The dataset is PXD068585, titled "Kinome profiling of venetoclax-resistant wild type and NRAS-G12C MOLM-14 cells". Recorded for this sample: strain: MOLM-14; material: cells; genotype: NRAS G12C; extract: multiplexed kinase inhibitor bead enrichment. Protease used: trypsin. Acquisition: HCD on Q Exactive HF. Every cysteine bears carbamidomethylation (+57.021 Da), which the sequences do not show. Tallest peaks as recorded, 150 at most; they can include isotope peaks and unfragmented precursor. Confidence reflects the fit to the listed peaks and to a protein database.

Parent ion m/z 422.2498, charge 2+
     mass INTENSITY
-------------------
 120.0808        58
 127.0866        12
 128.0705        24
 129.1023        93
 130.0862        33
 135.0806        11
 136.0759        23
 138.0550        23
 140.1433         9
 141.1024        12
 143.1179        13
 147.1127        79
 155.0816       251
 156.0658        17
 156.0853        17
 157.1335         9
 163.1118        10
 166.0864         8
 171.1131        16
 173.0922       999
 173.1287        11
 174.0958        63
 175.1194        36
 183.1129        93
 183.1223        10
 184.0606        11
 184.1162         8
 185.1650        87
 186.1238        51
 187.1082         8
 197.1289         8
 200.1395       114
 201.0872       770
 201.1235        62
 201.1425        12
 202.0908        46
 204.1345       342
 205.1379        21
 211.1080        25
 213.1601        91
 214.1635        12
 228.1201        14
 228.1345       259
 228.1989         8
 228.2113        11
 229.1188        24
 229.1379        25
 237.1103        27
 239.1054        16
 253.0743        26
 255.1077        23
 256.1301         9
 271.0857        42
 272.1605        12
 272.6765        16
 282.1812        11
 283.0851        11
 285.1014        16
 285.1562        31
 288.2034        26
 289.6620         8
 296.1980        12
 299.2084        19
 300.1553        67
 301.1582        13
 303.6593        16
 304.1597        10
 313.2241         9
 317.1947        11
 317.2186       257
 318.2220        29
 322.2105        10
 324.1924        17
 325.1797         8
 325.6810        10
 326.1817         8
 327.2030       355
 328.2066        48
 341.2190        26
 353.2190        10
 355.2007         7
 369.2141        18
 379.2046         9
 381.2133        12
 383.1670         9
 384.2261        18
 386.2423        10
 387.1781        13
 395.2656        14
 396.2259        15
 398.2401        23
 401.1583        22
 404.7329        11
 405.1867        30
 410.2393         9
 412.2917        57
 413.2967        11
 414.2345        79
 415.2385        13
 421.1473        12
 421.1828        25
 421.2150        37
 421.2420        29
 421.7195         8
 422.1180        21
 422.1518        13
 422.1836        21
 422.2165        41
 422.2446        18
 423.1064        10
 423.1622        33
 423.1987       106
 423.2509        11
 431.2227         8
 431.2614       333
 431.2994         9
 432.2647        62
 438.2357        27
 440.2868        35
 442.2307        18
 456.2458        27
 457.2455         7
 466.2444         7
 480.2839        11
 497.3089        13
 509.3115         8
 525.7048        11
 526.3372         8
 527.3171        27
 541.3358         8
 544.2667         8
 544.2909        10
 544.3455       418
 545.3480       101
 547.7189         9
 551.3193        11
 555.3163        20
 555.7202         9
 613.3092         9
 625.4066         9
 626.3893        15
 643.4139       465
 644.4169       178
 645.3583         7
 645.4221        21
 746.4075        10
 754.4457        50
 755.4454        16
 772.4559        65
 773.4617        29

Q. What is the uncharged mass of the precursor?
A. Neutral mass = 2 × (m/z − 1.00728) = 842.485 Da.

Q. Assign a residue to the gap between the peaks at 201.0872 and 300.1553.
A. For a gap of 99.0681, the match is valine (V), with residue mass 99.0684.

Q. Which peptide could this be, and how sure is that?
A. AEVLNIGK 99%

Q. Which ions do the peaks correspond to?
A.
129.1023: y1-H2O
130.0862: y1-NH3
143.1179: int(IG-CO)
147.1127: y1
171.1131: int(IG)
173.0922: a2
174.0958: a2 isotope
185.1650: int(VL-CO)
186.1238: y2-H2O
187.1082: y2-NH3
200.1395: int(LN-CO)
201.0872: b2
201.1235: int(EV-CO)
201.1425: int(LN-CO) isotope
202.0908: b2 isotope
204.1345: y2
205.1379: y2 isotope
211.1080: int(EV-H2O)
213.1601: int(VL)
214.1635: int(VL) isotope
228.1345: int(LN)
229.1188: int(EV)
272.1605: a3
272.6765: y5²⁺
285.1562: int(NIG)
299.2084: y3-H2O
300.1553: b3
301.1582: b3 isotope
317.2186: y3
318.2220: y3 isotope
322.2105: y6²⁺
327.2030: int(VLN)
328.2066: int(VLN) isotope
341.2190: int(LNI)
398.2401: int(LNIG)
414.2345: y4-NH3
415.2385: y4-NH3 isotope
431.2614: y4
432.2647: y4 isotope
440.2868: int(VLNI)
456.2458: int(EVLN)
457.2455: int(EVLN) isotope
527.3171: y5-NH3
544.3455: y5
545.3480: y5 isotope
626.3893: y6-NH3
643.4139: y6
644.4169: y6 isotope
645.4221: y6 2nd isotope
754.4457: y7-H2O
755.4454: y7-H2O isotope
772.4559: y7
773.4617: y7 isotope